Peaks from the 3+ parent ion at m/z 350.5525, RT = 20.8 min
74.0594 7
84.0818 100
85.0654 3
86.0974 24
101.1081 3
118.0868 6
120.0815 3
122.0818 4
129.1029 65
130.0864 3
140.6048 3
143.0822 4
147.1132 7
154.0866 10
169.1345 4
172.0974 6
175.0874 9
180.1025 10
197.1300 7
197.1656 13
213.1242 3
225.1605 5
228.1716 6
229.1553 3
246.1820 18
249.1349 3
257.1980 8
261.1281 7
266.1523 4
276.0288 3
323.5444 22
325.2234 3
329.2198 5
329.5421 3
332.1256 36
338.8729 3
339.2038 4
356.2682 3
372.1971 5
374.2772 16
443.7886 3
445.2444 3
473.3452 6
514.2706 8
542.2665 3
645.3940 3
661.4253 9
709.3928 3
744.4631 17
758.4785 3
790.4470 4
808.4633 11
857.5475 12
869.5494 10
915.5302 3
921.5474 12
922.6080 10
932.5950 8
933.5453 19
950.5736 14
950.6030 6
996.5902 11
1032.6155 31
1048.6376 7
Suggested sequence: KIM[+15.9949]STVKKV - very high, 99%
Error: +4.0 ppm
Protein's organism: Homo sapiens
Measured neutral mass: 1048.636 Da
Residues the ladder does not order: S4-T5
Peak labels: 118.0868 y1, 246.1820 y2, 374.2772 y3, 473.3452 y4, 661.4253 y6, 808.4633 y7, 921.5474 y8, 228.1716 y2-H2O, 229.1553 y2-NH3, 356.2682 y3-H2O, 744.4631 y7-CH4SO, 790.4470 y7-H2O, 857.5475 y8-CH4SO, 225.1605 b2-NH3, 325.2234 b3-CH4SO, 372.1971 b3-NH3, 915.5302 b8-NH3, 101.1081 a1, 329.2198 precursor-CH4SO 3+, 74.0594 imm. T, 84.0818 imm. K-NH3, 86.0974 imm. L/I

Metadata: Origin (species): Homo sapiens. Experimental condition: extract: MHC class I immunoprecipitated peptides. Keep in mind that nobody digested this sample with a protease before measuring it. Instrument = orbitrap.